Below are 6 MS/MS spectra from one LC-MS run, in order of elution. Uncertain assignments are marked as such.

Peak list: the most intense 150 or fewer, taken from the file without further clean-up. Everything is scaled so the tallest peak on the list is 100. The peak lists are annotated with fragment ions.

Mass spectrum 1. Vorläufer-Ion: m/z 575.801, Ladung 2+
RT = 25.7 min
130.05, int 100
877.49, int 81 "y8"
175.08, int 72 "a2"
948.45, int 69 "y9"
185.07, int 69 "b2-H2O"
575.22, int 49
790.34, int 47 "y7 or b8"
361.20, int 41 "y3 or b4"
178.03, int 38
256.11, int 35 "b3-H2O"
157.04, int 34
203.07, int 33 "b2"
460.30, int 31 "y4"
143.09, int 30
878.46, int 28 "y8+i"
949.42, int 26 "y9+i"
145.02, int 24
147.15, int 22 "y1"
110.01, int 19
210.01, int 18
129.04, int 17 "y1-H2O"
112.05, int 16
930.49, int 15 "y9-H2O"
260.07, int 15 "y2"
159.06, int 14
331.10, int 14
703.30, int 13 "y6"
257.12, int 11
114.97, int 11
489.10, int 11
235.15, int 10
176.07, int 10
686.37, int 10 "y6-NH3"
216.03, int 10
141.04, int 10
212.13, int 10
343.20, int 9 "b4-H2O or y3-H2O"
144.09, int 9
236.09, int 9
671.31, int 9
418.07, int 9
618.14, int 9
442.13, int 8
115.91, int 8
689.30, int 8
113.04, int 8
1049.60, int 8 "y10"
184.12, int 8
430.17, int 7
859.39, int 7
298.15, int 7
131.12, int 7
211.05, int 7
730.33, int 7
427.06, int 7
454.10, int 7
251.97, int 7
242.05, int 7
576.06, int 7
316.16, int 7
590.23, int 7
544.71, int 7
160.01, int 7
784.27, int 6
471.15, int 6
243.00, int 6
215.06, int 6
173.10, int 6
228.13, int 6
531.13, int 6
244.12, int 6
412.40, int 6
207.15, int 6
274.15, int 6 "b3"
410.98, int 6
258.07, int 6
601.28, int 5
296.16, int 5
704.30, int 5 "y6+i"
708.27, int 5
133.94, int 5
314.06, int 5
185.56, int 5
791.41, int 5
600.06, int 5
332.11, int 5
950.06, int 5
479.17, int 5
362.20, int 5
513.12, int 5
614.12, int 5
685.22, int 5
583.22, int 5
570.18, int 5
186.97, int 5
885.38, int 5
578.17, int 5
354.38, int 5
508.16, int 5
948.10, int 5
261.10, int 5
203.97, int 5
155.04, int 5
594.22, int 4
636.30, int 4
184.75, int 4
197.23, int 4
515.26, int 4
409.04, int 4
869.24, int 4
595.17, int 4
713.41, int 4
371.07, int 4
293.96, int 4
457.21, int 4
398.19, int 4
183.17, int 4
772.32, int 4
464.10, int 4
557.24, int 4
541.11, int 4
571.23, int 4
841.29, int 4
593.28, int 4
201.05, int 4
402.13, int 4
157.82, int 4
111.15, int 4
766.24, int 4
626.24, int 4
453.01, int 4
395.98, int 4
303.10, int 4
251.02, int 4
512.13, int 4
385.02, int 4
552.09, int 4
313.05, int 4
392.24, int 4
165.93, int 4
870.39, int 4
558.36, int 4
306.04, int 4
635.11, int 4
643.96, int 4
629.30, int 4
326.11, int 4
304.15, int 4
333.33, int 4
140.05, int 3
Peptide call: TTASSQDVTLK (prob. 0.99)

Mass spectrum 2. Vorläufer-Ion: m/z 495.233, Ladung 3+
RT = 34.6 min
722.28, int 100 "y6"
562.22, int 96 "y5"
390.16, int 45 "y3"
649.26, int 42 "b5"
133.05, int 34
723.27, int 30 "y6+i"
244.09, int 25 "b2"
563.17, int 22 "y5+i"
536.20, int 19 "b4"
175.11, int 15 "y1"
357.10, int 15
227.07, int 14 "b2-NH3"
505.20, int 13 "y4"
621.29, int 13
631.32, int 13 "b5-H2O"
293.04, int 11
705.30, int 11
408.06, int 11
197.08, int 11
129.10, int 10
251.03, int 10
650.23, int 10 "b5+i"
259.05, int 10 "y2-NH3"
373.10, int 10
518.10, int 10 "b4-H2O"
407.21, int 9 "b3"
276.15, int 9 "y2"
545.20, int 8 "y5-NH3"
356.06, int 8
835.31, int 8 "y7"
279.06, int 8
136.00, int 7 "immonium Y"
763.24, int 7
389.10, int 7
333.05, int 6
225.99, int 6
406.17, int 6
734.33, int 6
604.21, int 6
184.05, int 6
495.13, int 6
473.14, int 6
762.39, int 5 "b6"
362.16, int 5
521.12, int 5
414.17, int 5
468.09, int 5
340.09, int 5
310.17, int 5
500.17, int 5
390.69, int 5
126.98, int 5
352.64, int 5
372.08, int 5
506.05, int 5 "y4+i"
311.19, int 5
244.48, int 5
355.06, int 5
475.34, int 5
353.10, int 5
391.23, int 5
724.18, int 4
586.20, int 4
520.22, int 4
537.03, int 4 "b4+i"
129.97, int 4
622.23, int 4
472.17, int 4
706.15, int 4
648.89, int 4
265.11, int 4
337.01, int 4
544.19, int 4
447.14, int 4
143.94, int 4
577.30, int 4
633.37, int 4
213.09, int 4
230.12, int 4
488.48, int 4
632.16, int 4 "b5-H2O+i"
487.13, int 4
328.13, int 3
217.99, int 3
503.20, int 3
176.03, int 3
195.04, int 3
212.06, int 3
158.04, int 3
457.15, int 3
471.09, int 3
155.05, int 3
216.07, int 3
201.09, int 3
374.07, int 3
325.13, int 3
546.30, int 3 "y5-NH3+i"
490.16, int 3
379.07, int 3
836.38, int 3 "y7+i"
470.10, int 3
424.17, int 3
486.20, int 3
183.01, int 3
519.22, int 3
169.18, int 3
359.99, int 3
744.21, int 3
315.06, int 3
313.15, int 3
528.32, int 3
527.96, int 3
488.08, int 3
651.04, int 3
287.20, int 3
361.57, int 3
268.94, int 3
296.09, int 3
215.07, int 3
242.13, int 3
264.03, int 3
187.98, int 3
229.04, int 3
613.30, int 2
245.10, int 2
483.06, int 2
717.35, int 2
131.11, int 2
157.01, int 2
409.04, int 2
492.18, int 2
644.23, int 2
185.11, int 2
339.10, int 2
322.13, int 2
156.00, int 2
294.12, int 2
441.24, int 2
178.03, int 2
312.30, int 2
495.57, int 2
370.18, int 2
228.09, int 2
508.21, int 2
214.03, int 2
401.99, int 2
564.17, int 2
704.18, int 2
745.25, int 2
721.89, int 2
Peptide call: KDYELLC[Carbamidomethyl]GDNTR (prob. 0.85) or something unlisted (prob. 0.15)

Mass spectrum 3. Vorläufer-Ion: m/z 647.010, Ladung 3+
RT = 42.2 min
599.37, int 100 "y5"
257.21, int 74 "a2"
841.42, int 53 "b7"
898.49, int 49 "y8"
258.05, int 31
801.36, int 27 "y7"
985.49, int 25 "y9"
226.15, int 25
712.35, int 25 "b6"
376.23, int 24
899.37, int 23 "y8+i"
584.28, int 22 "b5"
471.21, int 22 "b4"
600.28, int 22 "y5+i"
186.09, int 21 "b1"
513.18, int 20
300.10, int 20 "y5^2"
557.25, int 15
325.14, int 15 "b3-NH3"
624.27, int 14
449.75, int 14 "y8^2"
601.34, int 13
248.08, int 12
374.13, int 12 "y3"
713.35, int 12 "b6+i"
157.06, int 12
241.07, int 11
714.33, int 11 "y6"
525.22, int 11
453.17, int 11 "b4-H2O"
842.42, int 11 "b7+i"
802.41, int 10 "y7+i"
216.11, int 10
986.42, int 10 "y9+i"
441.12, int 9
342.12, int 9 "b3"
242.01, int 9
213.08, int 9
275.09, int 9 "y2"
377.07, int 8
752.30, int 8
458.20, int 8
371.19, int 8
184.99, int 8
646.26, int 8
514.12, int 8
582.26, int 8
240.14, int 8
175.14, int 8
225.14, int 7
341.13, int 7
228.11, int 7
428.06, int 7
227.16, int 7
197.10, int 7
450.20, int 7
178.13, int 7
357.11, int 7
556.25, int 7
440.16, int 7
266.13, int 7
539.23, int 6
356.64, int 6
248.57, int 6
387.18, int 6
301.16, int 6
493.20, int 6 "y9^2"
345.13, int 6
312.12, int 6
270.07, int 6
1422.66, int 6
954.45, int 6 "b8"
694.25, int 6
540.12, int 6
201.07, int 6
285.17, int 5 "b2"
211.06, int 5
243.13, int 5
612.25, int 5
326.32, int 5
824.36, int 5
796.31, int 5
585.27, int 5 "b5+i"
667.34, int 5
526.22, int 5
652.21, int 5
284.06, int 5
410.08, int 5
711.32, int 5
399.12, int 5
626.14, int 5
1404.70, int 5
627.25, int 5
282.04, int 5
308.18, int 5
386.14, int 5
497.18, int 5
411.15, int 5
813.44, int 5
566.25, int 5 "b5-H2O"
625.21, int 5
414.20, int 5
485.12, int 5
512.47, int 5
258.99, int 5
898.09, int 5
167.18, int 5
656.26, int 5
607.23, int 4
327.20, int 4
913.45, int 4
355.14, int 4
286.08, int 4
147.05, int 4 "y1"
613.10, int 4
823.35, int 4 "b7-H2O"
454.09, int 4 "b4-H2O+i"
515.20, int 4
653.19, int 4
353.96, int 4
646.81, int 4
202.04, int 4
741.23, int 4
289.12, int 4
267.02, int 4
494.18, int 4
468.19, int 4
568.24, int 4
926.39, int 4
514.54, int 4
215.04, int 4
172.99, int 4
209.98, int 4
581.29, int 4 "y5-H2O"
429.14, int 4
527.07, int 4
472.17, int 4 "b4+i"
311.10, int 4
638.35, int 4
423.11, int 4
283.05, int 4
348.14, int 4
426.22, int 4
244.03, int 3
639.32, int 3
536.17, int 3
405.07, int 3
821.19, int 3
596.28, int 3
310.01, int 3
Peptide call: [Carbamidomethyl]-KVGELQELSPSDPQVQK (prob. 0.75) or K[Carbamidomethyl]VGELQELSPSDPQVQK (prob. 0.10) or something unlisted (prob. 0.15)

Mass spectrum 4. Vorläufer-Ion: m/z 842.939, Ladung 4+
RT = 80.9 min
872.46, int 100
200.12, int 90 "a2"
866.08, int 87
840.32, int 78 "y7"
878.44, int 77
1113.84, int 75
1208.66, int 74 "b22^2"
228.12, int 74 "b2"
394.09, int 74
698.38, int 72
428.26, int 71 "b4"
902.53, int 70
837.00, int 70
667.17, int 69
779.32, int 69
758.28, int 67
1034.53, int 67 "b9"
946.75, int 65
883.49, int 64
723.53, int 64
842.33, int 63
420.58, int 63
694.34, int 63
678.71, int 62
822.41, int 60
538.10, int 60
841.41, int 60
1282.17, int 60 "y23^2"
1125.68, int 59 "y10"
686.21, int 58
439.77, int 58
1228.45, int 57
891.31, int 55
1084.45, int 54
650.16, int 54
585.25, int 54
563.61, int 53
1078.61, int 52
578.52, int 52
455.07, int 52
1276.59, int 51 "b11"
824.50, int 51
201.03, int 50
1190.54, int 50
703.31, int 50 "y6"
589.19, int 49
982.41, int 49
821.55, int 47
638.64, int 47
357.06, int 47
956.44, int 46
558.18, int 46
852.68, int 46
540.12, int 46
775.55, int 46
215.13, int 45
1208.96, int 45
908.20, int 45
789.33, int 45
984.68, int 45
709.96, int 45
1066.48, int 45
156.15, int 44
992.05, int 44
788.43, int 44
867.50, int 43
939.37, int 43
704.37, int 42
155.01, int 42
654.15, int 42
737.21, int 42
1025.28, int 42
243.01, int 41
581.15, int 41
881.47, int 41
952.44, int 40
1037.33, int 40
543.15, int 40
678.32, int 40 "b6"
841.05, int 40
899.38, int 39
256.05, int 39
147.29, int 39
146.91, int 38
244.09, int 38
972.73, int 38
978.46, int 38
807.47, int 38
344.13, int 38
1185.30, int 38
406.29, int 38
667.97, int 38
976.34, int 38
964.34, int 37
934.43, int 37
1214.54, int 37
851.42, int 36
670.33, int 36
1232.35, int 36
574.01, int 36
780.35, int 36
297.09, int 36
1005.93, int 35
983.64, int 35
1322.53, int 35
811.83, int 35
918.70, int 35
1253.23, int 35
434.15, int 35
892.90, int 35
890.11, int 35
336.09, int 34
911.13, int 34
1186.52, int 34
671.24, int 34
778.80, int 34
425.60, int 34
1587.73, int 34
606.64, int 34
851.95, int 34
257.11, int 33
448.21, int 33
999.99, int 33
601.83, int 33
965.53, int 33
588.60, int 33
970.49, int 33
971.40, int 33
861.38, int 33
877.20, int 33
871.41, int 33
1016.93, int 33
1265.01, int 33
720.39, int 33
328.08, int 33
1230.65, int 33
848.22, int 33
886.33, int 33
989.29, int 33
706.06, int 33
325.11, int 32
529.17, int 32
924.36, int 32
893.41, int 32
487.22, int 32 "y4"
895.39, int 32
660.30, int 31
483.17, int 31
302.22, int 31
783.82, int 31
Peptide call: NLEALHQVEIELSEHALTTDTAIHTDNLLK (prob. 0.99)

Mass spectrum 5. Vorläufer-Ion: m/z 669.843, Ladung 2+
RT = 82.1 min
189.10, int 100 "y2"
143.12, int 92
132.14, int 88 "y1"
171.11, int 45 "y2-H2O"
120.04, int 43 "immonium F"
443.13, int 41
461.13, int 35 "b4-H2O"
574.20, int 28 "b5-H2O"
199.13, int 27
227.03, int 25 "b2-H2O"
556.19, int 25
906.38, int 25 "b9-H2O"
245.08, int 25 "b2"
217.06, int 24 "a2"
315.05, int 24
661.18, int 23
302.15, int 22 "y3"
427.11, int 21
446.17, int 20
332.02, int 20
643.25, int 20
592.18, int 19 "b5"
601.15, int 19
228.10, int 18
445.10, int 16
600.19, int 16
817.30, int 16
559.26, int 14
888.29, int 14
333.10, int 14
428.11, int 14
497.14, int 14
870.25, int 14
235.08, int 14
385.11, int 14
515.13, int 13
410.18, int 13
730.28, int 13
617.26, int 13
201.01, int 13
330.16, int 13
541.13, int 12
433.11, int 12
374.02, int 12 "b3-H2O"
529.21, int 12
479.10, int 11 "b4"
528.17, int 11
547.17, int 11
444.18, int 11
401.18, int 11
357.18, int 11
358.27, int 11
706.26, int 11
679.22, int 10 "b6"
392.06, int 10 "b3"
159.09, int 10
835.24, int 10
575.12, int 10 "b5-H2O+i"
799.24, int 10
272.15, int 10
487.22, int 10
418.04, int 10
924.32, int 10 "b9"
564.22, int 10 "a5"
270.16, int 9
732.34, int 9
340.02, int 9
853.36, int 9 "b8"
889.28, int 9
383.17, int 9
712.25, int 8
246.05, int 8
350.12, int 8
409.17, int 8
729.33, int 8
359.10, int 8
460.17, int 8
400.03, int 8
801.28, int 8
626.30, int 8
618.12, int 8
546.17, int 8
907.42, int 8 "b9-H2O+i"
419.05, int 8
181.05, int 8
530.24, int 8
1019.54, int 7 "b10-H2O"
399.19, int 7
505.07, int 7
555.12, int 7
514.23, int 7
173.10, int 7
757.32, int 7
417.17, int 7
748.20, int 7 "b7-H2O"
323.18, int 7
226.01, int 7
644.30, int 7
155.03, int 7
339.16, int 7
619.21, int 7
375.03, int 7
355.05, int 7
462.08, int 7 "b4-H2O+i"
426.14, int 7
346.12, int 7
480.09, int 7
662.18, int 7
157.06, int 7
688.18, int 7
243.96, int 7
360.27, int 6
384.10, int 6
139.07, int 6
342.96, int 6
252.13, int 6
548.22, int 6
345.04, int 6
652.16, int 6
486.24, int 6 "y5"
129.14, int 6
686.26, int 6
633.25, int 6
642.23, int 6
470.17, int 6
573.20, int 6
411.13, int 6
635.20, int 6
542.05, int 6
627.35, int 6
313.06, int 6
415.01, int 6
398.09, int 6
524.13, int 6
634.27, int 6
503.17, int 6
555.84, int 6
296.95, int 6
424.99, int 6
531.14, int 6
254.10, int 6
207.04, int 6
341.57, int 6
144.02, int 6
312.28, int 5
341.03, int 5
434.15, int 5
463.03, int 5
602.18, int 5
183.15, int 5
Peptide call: EDFSLSSSALIGL (prob. 0.99)

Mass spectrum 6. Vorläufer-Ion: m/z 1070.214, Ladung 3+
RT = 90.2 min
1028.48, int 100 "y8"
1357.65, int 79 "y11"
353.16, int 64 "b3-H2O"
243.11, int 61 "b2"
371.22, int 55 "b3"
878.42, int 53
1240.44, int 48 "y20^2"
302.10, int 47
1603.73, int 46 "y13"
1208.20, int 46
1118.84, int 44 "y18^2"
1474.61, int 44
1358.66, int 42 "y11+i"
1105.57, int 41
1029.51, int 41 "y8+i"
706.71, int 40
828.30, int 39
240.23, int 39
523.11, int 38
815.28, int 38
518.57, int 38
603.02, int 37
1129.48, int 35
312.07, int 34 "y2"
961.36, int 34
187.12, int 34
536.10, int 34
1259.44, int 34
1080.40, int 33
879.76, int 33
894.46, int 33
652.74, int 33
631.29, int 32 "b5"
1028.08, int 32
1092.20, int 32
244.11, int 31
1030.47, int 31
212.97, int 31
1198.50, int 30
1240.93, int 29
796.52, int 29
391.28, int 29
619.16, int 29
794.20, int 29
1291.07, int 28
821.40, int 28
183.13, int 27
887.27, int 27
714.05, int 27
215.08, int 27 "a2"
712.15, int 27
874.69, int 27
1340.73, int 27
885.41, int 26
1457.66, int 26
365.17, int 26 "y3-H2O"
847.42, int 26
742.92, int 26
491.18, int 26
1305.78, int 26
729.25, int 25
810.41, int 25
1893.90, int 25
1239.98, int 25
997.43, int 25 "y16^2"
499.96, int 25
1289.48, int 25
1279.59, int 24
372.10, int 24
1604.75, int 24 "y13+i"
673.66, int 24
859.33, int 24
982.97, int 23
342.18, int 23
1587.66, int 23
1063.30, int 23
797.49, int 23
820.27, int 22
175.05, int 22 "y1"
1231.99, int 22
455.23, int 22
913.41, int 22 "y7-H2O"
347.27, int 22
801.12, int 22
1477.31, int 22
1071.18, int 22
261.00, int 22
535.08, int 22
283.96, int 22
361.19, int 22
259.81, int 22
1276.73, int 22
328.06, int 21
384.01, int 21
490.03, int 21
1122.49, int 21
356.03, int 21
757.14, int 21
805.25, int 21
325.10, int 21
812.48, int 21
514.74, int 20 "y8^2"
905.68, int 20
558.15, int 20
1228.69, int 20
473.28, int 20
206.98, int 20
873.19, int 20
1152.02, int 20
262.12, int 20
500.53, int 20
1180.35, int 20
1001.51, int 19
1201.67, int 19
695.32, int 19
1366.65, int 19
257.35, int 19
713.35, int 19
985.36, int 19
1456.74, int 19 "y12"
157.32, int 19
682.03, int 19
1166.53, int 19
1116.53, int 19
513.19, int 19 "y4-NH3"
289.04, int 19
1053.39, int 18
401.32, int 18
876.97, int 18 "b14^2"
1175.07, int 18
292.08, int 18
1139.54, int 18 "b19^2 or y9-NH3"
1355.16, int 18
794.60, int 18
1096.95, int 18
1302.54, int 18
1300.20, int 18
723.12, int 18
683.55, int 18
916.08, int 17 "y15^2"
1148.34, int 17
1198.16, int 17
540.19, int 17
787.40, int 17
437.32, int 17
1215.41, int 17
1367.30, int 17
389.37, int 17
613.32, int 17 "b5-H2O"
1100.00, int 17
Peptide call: ELQFLVLENEYQVFVNSKPIC[Carbamidomethyl]QFAHR (prob. 0.99)

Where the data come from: Protein cleavage by trypsin. The peptide ions were fragmented by HCD. Expect fragment mass errors of up to 0.5 m/z.